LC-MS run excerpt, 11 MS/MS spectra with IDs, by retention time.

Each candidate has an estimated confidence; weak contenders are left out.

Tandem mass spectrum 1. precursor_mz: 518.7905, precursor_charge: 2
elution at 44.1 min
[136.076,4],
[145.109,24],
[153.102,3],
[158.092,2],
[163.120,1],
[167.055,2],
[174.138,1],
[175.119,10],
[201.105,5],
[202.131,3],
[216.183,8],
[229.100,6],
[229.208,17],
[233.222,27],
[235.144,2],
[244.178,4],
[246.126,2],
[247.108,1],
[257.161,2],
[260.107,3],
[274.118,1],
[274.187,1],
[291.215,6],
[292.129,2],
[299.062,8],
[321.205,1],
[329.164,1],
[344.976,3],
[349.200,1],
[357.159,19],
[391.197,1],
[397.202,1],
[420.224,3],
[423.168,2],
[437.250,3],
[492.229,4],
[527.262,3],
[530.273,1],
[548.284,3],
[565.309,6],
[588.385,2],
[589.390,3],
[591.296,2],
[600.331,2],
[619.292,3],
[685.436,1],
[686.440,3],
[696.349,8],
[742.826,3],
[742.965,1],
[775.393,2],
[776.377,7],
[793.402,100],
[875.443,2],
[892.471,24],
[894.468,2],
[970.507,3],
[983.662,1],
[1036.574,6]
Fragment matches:
mz,ion
175.119,y_1
274.187,y_2
437.250,y_3
565.309,y_4
696.349,y_5
793.402,y_6
397.202,y_6++
244.178,b_1
600.331,b_4
158.092,y_1-NH3
257.161,y_2-NH3
420.224,y_3-NH3
548.284,y_4-NH3
776.377,y_6-NH3
216.183,a_1
1036.574,prec
201.105,PM-CO internal
229.100,PM internal
260.107,MQ internal
292.129,QY internal
357.159,PMQ internal
391.197,QYV internal
423.168,MQY internal
619.292,PMQYV internal
136.076,imm Y
145.109,whole tag
Peptide: (itraq4)-VPMQYVR
Reliability: very high

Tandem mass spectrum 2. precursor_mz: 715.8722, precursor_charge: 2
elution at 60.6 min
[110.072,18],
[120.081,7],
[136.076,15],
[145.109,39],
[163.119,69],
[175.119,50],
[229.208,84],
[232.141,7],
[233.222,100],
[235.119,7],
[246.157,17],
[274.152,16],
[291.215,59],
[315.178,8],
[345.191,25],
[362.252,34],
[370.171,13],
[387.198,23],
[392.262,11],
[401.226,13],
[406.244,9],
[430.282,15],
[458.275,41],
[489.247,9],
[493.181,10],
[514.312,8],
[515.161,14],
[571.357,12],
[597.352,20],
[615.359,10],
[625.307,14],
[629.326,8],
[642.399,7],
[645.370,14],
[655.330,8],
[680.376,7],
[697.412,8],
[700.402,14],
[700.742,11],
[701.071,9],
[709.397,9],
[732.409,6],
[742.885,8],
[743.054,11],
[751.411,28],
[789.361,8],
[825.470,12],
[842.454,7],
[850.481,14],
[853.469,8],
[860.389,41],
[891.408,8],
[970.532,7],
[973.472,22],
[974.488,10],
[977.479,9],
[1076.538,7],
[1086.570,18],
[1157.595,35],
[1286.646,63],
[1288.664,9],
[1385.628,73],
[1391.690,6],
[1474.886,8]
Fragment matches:
mz,ion
175.119,y_1
387.198,y_3
629.326,y_5
789.361,y_6
860.389,y_7
973.472,y_8
1086.570,y_9
1157.595,y_10
274.152,b_1
345.191,b_2
458.275,b_3
571.357,b_4
642.399,b_5
370.171,y_3-NH3
246.157,a_1
430.282,a_3
145.109,whole tag
Peptide: (itraq4)-EALIAC(cam)IEPDR
Reliability: very high

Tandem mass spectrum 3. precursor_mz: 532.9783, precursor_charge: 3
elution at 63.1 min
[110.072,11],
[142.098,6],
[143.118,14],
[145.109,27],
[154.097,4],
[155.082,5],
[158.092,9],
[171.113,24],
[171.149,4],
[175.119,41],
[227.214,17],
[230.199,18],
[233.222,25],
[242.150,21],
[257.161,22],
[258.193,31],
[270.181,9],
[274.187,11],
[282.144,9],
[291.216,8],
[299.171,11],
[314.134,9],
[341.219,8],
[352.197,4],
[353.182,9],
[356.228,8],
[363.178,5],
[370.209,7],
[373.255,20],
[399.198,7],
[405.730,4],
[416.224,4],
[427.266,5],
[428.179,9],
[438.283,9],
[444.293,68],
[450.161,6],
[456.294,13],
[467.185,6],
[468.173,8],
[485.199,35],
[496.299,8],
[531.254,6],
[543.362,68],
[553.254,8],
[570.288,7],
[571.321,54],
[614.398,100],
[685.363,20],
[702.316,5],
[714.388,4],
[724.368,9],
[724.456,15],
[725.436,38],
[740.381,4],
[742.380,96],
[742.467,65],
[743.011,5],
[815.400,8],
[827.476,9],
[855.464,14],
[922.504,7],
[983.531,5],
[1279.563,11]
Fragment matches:
mz,ion
175.119,y_1
274.187,y_2
373.255,y_3
444.293,y_4
543.362,y_5
614.398,y_6
258.193,b_1
456.294,b_3
571.321,b_4
685.363,b_5
742.380,b_6
855.464,b_7
983.531,b_8
158.092,y_1-NH3
257.161,y_2-NH3
356.228,y_3-NH3
427.266,y_4-NH3
725.436,y_7-NH3
438.283,b_3-H2O
724.368,b_6-H2O
230.199,a_1
714.388,a_6
827.476,a_7
143.118,GL-CO internal
171.113,GL internal
242.150,LQ internal
270.181,VAV internal
299.171,GLQ internal
314.134,PTD internal
341.219,AVAV internal
370.209,GLQA internal
428.179,PTDN internal
485.199,PTDNG internal
145.109,whole tag
Peptide: (itraq4)-IPTDNGLQAVAVVR
Reliability: very high

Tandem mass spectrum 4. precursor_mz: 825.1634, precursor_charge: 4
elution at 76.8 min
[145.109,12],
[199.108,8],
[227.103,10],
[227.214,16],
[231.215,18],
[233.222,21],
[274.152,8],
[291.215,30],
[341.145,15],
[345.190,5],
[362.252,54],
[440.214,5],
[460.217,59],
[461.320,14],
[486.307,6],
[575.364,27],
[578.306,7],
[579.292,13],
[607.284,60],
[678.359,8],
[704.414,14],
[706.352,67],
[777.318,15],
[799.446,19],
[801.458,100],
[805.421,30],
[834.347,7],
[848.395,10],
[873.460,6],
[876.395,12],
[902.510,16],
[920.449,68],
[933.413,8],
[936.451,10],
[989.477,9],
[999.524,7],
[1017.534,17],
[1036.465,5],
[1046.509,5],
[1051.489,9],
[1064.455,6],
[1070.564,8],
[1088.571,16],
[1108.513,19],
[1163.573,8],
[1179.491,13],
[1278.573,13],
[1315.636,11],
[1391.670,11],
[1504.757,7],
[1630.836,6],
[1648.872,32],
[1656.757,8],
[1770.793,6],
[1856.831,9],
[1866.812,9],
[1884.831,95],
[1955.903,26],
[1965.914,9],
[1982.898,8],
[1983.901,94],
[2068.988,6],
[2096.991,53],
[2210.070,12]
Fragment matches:
mz,ion
291.215,y_1
362.252,y_2
461.320,y_3
575.364,y_4
801.458,y_6
902.510,y_7
1017.534,y_8
1088.571,y_9
274.152,b_1
345.190,b_2
460.217,b_3
607.284,b_4
706.352,b_5
805.421,b_6
920.449,b_7
1051.489,b_8
1108.513,b_9
1656.757,b_15
1770.793,b_17
1884.831,b_18
1983.901,b_19
2096.991,b_20
2210.070,b_21
999.524,y_8-H2O
1070.564,y_9-H2O
1866.812,b_18-H2O
579.292,a_4
678.359,a_5
1856.831,a_18
1955.903,a_19
2068.988,a_20
199.108,TP internal
227.103,PE internal
341.145,PEN internal
440.214,PENV internal
145.109,whole tag
Peptide: (itraq4)-EADFVVDMGPGAGEHGGNVLIADTPENVAK(itraq4)
Reliability: very high

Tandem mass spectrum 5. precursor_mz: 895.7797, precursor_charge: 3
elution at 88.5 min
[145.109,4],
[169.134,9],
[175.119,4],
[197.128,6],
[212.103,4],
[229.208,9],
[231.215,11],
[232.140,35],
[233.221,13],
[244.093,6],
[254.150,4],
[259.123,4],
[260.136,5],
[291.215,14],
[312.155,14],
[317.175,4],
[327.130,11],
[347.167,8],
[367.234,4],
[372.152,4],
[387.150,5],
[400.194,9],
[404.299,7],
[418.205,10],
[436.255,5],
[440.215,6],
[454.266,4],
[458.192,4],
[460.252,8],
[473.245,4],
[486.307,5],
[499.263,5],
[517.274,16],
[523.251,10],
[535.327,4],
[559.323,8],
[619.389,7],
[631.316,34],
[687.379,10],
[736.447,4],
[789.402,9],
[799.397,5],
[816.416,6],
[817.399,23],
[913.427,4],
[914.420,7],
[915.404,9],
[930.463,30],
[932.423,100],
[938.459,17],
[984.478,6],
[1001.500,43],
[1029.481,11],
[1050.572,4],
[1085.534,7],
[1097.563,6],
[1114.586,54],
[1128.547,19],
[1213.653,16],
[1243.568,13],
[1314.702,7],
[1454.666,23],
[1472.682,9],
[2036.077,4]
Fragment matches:
mz,ion
175.119,y_1
232.140,y_2
347.167,y_3
460.252,y_4
559.323,y_5
687.379,y_6
930.463,y_8
1001.500,y_9
1114.586,y_10
1213.653,y_11
1314.702,y_12
816.416,b_6
984.478,y_9-NH3
1097.563,y_10-NH3
400.194,b_3-NH3
499.263,b_4-NH3
913.427,b_7-H2O
914.420,b_7-NH3
1454.666,b_12-NH3
312.155,DPV internal
372.152,NEQ internal
440.215,PVDQ internal
145.109,whole tag
Peptide: (itraq4)-NGTVNWDPVDQTVLANEQVIDGR isolated at M+1
Reliability: high

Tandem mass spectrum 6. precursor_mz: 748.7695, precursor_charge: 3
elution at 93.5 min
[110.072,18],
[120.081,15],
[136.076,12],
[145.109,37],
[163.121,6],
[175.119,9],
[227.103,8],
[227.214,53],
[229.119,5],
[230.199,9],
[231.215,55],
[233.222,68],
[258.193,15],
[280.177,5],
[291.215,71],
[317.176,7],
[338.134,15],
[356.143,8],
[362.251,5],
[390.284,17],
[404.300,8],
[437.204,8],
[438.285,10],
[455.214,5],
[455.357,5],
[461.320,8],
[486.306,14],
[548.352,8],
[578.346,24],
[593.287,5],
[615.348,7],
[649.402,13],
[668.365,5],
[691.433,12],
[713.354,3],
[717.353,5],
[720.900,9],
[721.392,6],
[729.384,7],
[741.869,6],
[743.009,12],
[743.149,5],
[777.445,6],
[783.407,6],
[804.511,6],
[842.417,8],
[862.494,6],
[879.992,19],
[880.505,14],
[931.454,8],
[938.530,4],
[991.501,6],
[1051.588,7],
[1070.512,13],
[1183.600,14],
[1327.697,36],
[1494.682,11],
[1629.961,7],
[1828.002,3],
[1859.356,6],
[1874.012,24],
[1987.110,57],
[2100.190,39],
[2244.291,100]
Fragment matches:
mz,ion
291.215,y_1
390.284,y_2
578.346,y_4
691.433,y_5
804.511,y_6
1629.961,y_14
879.992,y_15++
1874.012,y_16
1987.110,y_17
258.193,b_1
486.306,b_3
615.348,b_4
729.384,b_6
1327.697,b_11
720.900,b_12++
777.445,b_13++
862.494,b_15++
230.199,a_1
2244.291,prec
145.109,whole tag
Peptide: (itraq4)-IIDEGGLVRDDIIIGMVK(itraq4)
Reliability: very high

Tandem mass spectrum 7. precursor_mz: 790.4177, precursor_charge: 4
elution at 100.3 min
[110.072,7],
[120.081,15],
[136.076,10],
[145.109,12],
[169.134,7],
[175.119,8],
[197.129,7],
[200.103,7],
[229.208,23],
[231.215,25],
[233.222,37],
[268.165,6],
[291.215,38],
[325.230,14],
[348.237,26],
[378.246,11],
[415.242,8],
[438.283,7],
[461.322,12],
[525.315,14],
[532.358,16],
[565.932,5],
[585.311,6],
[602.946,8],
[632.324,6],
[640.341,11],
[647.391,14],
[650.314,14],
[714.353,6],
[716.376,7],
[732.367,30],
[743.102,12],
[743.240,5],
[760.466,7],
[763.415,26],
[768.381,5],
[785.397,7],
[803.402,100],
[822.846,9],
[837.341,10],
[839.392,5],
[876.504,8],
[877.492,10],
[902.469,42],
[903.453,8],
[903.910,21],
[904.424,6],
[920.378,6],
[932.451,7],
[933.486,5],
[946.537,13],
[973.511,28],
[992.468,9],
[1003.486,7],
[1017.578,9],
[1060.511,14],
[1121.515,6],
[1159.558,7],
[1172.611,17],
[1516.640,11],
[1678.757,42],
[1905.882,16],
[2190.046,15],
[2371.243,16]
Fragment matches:
mz,ion
291.215,y_1
348.237,y_2
461.322,y_3
532.358,y_4
647.391,y_5
760.466,y_6
946.537,y_8
1017.578,y_9
415.242,b_3
732.367,b_6
803.402,b_7
902.469,b_8
973.511,b_9
1172.611,b_11
585.311,b_5-H2O
714.353,b_6-H2O
785.397,b_7-H2O
169.134,PV-CO internal
197.129,PV internal
200.103,QA internal
268.165,APV internal
145.109,whole tag
Peptide: (itraq4)-AQASTEAVAQAAPVAC(cam)AGVLMAGELDALGK(itraq4)
Reliability: high

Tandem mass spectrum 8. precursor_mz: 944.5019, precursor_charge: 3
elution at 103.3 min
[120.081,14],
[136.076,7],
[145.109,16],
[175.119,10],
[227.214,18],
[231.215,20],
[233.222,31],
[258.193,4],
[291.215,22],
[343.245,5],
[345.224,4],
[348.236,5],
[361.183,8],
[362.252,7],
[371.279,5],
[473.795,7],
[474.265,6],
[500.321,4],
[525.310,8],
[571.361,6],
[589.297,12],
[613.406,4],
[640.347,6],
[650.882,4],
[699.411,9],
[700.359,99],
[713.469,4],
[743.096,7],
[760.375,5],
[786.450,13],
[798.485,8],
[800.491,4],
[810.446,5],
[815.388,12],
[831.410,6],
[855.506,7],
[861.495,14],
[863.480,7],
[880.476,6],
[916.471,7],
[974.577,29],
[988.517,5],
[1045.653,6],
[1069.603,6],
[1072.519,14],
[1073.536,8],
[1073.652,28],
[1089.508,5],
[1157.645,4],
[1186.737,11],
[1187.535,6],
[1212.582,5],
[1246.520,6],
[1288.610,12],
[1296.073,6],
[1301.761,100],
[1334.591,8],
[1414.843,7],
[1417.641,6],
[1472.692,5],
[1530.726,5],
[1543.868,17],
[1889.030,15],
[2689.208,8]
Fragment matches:
mz,ion
175.119,y_1
345.224,y_3
700.359,y_6
815.388,y_7
1072.519,y_10
1187.535,y_11
1288.610,y_12
1417.641,y_13
1530.726,y_14
361.183,b_2
474.265,b_3
589.297,b_4
861.495,b_5
974.577,b_6
1073.652,b_7
1186.737,b_8
1301.761,b_9
1414.843,b_10
1543.868,b_11
880.476,b_13++
699.411,b_10-NH3++
1045.653,a_7
145.109,whole tag
Peptide: (itraq4)-TDLDK(itraq4)LVLDIETDGSIDPEEAVR
Reliability: high
Likely co-fragmented peptide: (itraq4)-LLAEQVGVDFFPSDTNQK(itraq4)PVEIATAAVDYAK(itraq4)/4 at m/z 943.00, with y_1 291.215, y_2 362.252, b_2 371.279, b_6 798.485, y_6 810.446, b_7 855.506, b_9 1069.603

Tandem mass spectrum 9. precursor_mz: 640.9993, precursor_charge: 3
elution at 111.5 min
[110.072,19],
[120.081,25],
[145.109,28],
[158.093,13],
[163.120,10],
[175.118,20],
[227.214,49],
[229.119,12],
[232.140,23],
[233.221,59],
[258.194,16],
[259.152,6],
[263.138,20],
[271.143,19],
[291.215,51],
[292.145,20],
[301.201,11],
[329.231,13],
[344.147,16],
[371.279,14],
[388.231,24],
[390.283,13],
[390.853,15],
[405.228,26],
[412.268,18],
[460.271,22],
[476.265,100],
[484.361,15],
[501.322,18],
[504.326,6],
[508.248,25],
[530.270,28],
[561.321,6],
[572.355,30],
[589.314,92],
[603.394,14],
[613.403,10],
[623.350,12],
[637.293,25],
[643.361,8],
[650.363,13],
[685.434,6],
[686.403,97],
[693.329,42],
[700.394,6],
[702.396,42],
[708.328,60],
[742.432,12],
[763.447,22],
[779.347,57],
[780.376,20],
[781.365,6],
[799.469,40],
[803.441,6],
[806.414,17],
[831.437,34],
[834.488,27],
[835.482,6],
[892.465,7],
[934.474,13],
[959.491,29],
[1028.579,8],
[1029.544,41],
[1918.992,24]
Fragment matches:
mz,ion
175.118,y_1
232.140,y_2
508.248,y_4
637.293,y_5
708.328,y_6
292.145,b_1
405.228,b_2
476.265,b_3
686.403,b_5
1029.544,b_8
158.093,y_1-NH3
806.414,y_15-H2O++
412.268,b_3-CH4SO
344.147,LDD internal
120.081,imm F
145.109,whole tag
Peptide: (itraq4)-M(ox)IAPILDDIAAEFEGR
Reliability: very high

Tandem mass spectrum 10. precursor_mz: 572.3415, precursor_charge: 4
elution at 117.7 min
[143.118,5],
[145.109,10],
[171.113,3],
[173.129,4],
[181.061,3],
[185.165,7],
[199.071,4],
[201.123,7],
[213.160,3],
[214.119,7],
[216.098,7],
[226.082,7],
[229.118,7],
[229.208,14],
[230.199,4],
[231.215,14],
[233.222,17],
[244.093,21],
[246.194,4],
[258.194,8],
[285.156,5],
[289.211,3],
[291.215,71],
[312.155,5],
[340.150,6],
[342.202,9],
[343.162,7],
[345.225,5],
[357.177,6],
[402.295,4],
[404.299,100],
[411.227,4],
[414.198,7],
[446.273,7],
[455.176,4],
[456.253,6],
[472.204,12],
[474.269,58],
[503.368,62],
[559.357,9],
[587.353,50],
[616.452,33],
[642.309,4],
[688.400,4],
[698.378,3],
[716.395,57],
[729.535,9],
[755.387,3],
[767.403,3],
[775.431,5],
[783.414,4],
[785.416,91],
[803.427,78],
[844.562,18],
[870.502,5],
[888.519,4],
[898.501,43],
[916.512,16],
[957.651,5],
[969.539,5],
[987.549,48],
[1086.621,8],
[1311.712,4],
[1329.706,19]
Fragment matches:
mz,ion
291.215,y_1
404.299,y_2
503.368,y_3
616.452,y_4
729.535,y_5
844.562,y_6
957.651,y_7
258.194,b_1
345.225,b_2
474.269,b_3
587.353,b_4
716.395,b_5
803.427,b_6
916.512,b_7
987.549,b_8
1086.621,b_9
1329.706,b_11
456.253,b_3-H2O
698.378,b_5-H2O
785.416,b_6-H2O
898.501,b_7-H2O
969.539,b_8-H2O
230.199,a_1
446.273,a_3
559.357,a_4
688.400,a_5
775.431,a_6
888.519,a_7
143.118,AV-CO internal
171.113,AV internal
173.129,SI-CO internal
185.165,LV-CO internal
201.123,SI internal
213.160,LV internal
214.119,VN internal
216.098,NE-CO internal
226.082,NE-H2O internal
229.118,ID internal
244.093,NE internal
285.156,AVN internal
342.202,IDI internal
343.162,VNE internal
357.177,NEI internal
414.198,AVNE internal
472.204,NEID internal
145.109,whole tag
Peptide: (itraq4)-LSELESIAVNEIDILVLK(itraq4)
Reliability: very high

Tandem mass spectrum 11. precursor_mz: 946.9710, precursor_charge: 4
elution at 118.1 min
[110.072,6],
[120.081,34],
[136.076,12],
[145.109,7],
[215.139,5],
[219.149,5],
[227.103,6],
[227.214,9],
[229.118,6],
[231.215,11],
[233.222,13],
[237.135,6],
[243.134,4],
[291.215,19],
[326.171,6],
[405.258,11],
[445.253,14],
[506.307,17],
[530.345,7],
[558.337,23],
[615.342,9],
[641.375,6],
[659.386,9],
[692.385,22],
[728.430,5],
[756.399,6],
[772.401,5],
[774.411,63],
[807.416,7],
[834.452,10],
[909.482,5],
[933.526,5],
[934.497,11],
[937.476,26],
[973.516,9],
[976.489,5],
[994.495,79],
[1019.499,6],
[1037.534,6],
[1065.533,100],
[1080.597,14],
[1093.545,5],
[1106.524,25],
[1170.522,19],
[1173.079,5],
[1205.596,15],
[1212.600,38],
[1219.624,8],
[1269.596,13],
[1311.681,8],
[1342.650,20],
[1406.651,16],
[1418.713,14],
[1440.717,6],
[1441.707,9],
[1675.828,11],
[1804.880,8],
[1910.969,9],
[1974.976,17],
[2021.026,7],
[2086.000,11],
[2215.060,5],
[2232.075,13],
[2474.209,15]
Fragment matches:
mz,ion
291.215,y_1
405.258,y_2
506.307,y_3
692.385,y_4
807.416,y_5
1170.522,y_8
1269.596,y_9
1406.651,y_10
1675.828,y_13
1804.880,y_14
1974.976,y_16
2232.075,y_18
1173.079,y_19++
2474.209,y_20
445.253,b_3
558.337,b_4
659.386,b_5
774.411,b_6
937.476,b_7
994.495,b_8
1065.533,b_9
1212.600,b_10
1311.681,b_11
1440.717,b_12
1019.499,y_7-CH4SO
1106.524,y_8-CH4SO
1205.596,y_9-CH4SO
1342.650,y_10-CH4SO
1910.969,y_16-CH4SO
2086.000,y_17-NH3
2215.060,y_18-NH3
641.375,b_5-H2O
756.399,b_6-H2O
976.489,b_8-H2O
530.345,a_4
909.482,a_7
1037.534,a_9
215.139,LT internal
229.118,VE internal
237.135,VH internal
243.134,EI internal
110.072,imm H
120.081,imm F
136.076,imm Y
145.109,whole tag
Peptide: (itraq4)-VSNLTDYGAFVEIEQGIEGLVHVSEM(ox)DWTNK(itraq4)
Reliability: very high

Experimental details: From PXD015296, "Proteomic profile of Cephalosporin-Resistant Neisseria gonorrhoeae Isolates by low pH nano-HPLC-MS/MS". Species: Neisseria gonorrhoeae. Recorded for this sample: material: cells; medium: GC agar; time: 20 h growth; extract: whole-cell lysate, tryptic peptides; itraq channels: reference strain ATCC 49226 (114) and three cephalosporin-resistant clinical isolates (115, 116, 117). Enzyme used for proteolysis: trypsin. Acquired on Q Exactive.